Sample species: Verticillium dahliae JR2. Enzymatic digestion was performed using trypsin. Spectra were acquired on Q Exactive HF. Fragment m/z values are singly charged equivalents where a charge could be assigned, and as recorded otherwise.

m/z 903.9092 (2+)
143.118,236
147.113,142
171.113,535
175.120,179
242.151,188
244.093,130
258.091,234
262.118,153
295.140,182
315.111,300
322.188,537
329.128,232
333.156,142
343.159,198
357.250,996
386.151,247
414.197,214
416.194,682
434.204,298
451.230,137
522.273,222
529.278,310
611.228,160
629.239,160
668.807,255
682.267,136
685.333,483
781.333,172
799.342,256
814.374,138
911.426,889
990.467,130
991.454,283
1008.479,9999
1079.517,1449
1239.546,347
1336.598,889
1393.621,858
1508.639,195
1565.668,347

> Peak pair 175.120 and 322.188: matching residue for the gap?
The spacing comes out at 147.068. That corresponds to phenylalanine (F), residue mass 147.068.

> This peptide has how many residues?
It contains 17 residues.

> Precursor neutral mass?
With 1.00728 as the proton mass, (m/z − 1.00728) × 2 = 1805.804 Da.

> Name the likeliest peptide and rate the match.
#1 VAAGDGPC(+57.02)APPEYAEFR (confidence 0.99)

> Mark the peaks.
143.12 is a2 | 171.11 is b2 | 175.12 is y1 | 242.15 is b3 | 244.09 is internal AGD | 258.09 is internal PC(+57.02) | 315.11 is internal GPC(+57.02) | 322.19 is y2 | 329.13 is internal PC(+57.02)A | 386.15 is internal GPC(+57.02)A | 414.20 is b5 | 434.20 is y3-NH3 | 451.23 is y3 | 522.27 is y4 | 668.81 is y11^2 | 685.33 is y5 | 781.33 is b9-H2O | 799.34 is b9 | 814.37 is y6 | 911.43 is y7 | 990.47 is y8-H2O | 991.45 is y8-NH3 | 1008.48 is y8 | 1079.52 is y9 | 1239.55 is y10 | 1336.60 is y11 | 1393.62 is y12 | 1508.64 is y13 | 1565.67 is y14

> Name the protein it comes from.
Protein phosphatase 2C homolog 2 (BJF96_g7015, A0AA44WI51), residues 312 to 328 (shared; other genes: 1).

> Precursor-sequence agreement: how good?
Using the theoretical m/z of 903.9094, one obtains an error of -0.2 ppm.